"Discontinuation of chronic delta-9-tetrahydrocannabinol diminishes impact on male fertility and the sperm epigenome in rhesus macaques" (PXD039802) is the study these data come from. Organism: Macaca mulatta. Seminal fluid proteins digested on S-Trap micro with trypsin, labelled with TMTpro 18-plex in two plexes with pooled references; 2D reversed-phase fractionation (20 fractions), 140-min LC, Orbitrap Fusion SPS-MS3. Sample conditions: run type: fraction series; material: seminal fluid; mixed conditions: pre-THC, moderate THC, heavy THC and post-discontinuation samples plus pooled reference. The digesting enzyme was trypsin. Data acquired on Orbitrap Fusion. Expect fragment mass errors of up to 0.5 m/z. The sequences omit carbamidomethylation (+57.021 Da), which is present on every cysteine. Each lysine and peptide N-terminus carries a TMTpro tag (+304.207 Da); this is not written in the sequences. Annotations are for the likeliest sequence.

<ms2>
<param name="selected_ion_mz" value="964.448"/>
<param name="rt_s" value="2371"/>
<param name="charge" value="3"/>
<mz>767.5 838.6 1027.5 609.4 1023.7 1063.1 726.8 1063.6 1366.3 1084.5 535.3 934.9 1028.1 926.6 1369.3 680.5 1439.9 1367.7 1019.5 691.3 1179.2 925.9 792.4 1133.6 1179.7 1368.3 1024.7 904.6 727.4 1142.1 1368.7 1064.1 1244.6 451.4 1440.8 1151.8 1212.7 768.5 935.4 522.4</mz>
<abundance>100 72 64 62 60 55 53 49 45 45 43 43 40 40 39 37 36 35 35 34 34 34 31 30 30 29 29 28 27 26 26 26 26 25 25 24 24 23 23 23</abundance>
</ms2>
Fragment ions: y1 at 451.4; y2 at 522.4; y3 at 609.4; y4 at 680.5; y5 at 767.5; y6 at 838.6; y8 at 1023.7; y9 at 1151.8; y12 at 1439.9; y15++ at 904.6; y20++ at 1179.2; b2 at 535.3; b5 at 792.4; b7 at 1084.5; b8 at 1244.6; b9++ at 691.3; b10++ at 726.8; b14++ at 934.9; b16++ at 1027.5; b17++ at 1063.1; b19++ at 1142.1; b14-H2O++ at 925.9; y5 M+1 at 768.5; y8 M+1 at 1024.7; y12 M+1 at 1440.8
Possible sequences:
* DDAGEYECHASNSQGQASASAK 0.99
Modifications: only the fixed ones
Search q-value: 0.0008
Residues the ladder does not order: D1-D2, A3-E5, Y6-E7, S11-S13, G15-Q16